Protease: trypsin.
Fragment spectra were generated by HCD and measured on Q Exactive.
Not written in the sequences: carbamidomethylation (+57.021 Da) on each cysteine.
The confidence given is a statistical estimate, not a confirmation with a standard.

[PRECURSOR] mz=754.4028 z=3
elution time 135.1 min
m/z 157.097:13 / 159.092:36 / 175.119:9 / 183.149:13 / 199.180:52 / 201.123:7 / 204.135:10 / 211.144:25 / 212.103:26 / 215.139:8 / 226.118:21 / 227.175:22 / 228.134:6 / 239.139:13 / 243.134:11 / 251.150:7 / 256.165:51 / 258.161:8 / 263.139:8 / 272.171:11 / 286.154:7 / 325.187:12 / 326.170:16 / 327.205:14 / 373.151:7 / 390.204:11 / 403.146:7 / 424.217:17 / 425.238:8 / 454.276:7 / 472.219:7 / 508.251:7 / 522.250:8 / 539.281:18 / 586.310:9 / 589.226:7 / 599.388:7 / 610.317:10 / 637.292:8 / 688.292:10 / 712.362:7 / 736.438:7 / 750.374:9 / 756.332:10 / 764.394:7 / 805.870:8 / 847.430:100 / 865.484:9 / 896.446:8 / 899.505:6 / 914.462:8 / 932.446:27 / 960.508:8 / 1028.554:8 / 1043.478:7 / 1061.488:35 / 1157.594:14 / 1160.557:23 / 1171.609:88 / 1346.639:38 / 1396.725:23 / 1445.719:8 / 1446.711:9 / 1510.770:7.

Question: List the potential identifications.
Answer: GVVAPLDVNPQPNIPLEEFGR (firm)

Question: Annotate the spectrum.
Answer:
m/z 175.12: y1 +R
m/z 508.25: y4 +EFG
m/z 637.29: y5 +E
m/z 750.37: y6 +L
m/z 847.43: y7 +P
m/z 424.22: y7 2+
m/z 960.51: y8 +I
m/z 1171.61: y10 +PN
m/z 586.31: y10 2+
m/z 1396.73: y12 +PQ
m/z 1510.77: y13 +N
m/z 157.10: b2 +GV
m/z 256.17: b3 +V
m/z 327.21: b4 +A
m/z 865.48: b9
m/z 325.19: int(PNI)
m/z 326.17: int(PLD)
m/z 425.24: int(PLDV)
m/z 539.28: int(PLDVN)
Likely co-fragmented peptide: LLTDGEWVWVEGYEEHIGK (3+, m/z 754.04): y2 204.14, b2 227.18, y4 454.28, y6 712.36, b8 914.46, y8 932.45, y9 1061.49, y10 1160.56, y11 1346.64